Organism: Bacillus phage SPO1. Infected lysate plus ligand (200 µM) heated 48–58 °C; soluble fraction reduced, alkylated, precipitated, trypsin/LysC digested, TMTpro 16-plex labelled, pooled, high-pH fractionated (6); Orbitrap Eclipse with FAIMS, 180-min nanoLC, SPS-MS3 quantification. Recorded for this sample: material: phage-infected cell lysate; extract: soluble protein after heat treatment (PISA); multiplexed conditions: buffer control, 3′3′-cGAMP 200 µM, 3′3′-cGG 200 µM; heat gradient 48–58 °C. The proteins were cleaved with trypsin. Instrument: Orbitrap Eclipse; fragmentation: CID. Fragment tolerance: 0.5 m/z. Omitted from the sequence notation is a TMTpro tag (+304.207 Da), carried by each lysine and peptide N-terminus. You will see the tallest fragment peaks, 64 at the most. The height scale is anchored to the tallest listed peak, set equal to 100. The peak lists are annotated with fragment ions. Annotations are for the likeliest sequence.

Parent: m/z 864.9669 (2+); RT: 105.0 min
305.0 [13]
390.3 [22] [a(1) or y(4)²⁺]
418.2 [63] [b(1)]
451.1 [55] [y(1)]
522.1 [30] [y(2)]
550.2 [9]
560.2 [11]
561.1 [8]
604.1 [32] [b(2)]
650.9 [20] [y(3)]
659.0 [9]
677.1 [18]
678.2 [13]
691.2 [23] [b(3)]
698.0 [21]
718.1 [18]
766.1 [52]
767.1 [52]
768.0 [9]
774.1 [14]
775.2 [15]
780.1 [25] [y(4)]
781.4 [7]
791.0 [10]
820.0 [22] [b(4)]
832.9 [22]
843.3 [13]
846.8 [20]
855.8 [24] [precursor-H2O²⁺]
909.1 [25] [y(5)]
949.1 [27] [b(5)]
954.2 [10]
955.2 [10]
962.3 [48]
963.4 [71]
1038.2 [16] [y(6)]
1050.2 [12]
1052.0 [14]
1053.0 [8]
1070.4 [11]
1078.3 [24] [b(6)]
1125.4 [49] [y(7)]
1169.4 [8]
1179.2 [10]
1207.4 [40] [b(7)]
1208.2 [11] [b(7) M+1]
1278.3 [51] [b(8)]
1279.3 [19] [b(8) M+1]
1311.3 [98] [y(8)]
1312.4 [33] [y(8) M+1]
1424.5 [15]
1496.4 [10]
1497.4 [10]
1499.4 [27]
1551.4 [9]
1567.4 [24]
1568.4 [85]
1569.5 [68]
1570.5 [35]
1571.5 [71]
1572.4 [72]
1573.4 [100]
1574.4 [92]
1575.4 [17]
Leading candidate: LWSEEEEAK
Confidence: very high
Elemental formula: C65[13C]14H123N13[15N]4O25
Calculated monoisotopic mass: 1727.9227 Da
Error: -2.0 ppm
Share of listed intensity explained: 38%
Backbone bonds with an ion: 8 of 8
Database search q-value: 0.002
Observed mass: 1727.919 Da
Order not fixed by the main ion series: none